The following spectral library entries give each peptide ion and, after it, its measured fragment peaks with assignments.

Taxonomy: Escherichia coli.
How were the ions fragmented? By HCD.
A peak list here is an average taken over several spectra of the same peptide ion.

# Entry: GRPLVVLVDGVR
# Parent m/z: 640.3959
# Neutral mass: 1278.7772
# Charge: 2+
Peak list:
	101.071   59
	102.055   27
	110.072   123
	112.087   25 = imm R-NH3
	115.087   33
	120.081   173
	129.102   105
	130.087   40
	136.076   43
	147.113   72
	155.081   38
	158.092   66 = y1-NH3+
	171.113   29
	172.108   44
	175.119   327 = y1+
	183.149   70 = int. PL-CO
	197.104   610 = b2-NH3+
	201.124   44
	211.144   86 = int. PL
	214.130   521 = b2+
	219.150   118
	226.119   31
	296.172   25
	310.212   46 = int. PLV
	314.181   30 = y3-NH3+
	331.209   999 = y3+
	407.241   22 = b4-NH3+
	429.210   34 = y4-NH3+
	506.309   27 = b5-NH3+
	622.404   32 = b6+
	658.390   52 = y6+
	735.489   42 = b7+
	757.456   103 = y7+
	834.556   29 = b8+
	856.526   77 = y8+
	949.584   491 = b9+
	1006.606   52 = b10+
	1066.663   477 = y10+
	1077.680   36 = a11+
	1105.676   33 = b11+
Match probability: 99%